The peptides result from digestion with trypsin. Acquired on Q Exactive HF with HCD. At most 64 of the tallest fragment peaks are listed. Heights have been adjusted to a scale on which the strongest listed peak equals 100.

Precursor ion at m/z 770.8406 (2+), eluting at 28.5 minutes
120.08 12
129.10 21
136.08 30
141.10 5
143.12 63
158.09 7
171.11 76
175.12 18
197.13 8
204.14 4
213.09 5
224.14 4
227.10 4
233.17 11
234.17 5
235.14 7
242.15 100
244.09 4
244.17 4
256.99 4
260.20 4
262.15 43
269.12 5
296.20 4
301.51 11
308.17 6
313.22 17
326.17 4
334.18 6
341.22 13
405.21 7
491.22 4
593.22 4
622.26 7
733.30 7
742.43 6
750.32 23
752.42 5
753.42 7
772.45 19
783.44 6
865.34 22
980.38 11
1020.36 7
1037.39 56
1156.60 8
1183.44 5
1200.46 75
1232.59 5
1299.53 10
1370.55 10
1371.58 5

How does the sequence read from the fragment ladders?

Precursor m/z 770.8406 at 2+ works out to 1539.667 Da neutral mass.

Take water plus a proton (19.018) as the start and read the y series from the C-terminus:
y1 175.12: +156.10 = R
y2 262.15: +87.03 = S
y4 491.22: +229.07 = a gap that may be D + N (this step gives no order)
y5 622.26: +131.04 = M
y6 750.32: +128.06 = Q
y7 865.34: +115.02 = D
y8 980.38: +115.04 = D
y9 1037.39: +57.01 = G
y10 1200.46: +163.07 = Y
y11 1299.53: +99.07 = V
y12 1370.55: +71.02 = A
Last y ion to whole peptide (MH+): 170.12 = a gap that may be A + V, or G + L/I (this step gives no order)

b series, read from the N-terminus, starting from a proton (1.007):
b2 171.11: +170.10 = a gap that may be A + V, or G + L/I (this step gives no order)
b3 242.15: +71.04 = A
b4 341.22: +99.07 = V

That gives {170.10}AVYGDDQM{229.07}SR; these steps do not settle the rest.

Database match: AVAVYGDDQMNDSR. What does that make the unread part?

AV accounts for the 170.10 gap (calc. 170.106).
ND accounts for the 229.07 gap (calc. 229.070).
Total: 1539.662 Da calculated, 1539.667 Da from the precursor.

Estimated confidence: 99%
Ion assignments:
- 136.08: immonium Y
- 143.12: a2
- 158.09: y1-NH3
- 171.11: b2
- 175.12: y1
- 224.14: b3-H2O
- 242.15: b3
- 244.09: int(DQ)
- 262.15: y2
- 313.22: a4
- 334.18: int(AVY)
- 341.22: b4
- 491.22: y4
- 622.26: y5
- 733.30: y6-NH3
- 750.32: y6
- 865.34: y7
- 980.38: y8
- 1020.36: y9-NH3
- 1037.39: y9
- 1183.44: y10-NH3
- 1200.46: y10
- 1299.53: y11
- 1370.55: y12